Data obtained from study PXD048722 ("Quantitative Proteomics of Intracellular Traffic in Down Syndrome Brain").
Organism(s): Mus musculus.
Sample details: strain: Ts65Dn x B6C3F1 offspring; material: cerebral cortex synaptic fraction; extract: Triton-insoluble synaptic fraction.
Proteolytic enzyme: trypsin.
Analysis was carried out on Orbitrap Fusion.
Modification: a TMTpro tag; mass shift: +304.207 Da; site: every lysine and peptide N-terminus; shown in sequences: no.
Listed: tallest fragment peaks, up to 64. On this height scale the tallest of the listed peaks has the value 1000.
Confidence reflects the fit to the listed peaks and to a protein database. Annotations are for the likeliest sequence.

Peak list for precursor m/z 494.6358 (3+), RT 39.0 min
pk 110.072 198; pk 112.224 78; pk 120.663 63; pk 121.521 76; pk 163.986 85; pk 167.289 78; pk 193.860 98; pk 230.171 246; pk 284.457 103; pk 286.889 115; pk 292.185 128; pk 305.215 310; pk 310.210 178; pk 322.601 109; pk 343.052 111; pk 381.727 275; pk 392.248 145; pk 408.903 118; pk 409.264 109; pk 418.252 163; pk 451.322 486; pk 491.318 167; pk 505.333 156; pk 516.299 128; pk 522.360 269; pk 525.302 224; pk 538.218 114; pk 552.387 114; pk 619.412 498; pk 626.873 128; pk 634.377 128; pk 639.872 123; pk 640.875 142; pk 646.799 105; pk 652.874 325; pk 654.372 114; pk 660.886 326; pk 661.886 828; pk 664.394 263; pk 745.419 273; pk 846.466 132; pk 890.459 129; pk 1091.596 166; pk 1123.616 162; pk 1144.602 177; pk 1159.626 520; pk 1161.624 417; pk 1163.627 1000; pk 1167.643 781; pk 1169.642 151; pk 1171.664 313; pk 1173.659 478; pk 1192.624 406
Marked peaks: 619.412 [y3], 451.322 [y1], 305.215 [whole tag], 381.727 [b4++], 745.419 [b4-NH3], 522.360 [y2], 310.210 [y3++], 491.318 [b2], 418.252 [y5++], 505.333 [y2-NH3], 392.248 [b1], 846.466 [b5-NH3], 516.299 [b7++]
Likeliest peptide: SVRDTPAK (prob. 99%)
Modifications: only the fixed ones | Molecular formula: C52[13C]14H114N14[15N]4O19 | Monoisotopic mass: 1480.8859 Da | Bond coverage: 7 of 7 | Measured neutral mass: 1480.886 Da